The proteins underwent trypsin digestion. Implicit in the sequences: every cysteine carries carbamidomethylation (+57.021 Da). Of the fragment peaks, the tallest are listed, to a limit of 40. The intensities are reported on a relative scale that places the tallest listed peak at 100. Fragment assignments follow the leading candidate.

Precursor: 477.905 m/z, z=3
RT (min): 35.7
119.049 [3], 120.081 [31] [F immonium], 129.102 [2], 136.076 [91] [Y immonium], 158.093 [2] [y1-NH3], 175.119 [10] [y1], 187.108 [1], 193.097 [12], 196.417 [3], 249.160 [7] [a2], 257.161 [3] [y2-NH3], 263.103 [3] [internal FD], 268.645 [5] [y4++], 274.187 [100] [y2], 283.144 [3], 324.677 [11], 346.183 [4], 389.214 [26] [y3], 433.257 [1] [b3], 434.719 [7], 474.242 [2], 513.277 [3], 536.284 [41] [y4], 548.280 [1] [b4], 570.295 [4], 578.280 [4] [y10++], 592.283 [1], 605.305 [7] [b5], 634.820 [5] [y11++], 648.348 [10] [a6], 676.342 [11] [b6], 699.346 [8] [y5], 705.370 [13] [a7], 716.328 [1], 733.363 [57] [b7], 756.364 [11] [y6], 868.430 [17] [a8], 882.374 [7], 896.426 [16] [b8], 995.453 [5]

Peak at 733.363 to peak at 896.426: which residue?
The distance between the peaks is 163.063, which fits the residue mass of tyrosine (Y), 163.063.

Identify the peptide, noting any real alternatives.
YIRDGAGYFDVR (high, 99%)

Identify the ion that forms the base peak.
The ion y2 accounts for m/z 274.187: the last 2 residues (VR), charge 1+.

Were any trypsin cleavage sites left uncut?
The missed-cleavage count is 1, with no cut after R3.